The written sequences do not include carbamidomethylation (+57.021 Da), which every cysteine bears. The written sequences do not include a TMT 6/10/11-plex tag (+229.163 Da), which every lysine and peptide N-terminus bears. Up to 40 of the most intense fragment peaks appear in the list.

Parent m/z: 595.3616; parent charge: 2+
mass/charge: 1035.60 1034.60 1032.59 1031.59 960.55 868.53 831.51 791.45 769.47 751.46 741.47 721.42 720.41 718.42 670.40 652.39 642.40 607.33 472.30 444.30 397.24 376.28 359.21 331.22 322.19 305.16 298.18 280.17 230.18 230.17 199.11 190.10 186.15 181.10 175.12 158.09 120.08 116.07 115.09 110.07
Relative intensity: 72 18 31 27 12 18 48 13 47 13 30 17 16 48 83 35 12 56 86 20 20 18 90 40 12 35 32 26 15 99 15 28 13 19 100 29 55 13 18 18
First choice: ELPTVVFR - very strong, 99%
PTMs: only the fixed ones; Precursor mass error: +1.4 ppm; Share of listed intensity explained: 72%; Bond coverage: 6 of 7; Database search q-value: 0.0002
Fragment annotation:
175.12: y1+
322.19: y2+
718.42: y6+
831.51: y7+
359.21: b1+
472.30: b2+
670.40: b4+
769.47: b5+
868.53: b6+
158.09: y1-NH3+
305.16: y2-NH3+
652.39: b4-H2O+
751.46: b5-H2O+
331.22: a1+
444.30: a2+
642.40: a4+
741.47: a5+
181.10: PT-H2O internal
199.11: PT internal
280.17: PTV-H2O internal
298.18: PTV internal
397.24: PTVV internal
120.08: F immonium
230.17: tag ion

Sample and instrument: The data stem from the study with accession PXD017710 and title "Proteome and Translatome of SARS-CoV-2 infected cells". Sample species: Homo sapiens. Sample conditions: run type: fraction series; material: cells; fraction: 5. Protein digestion was performed with trypsin. Acquisition: HCD on Q Exactive HF.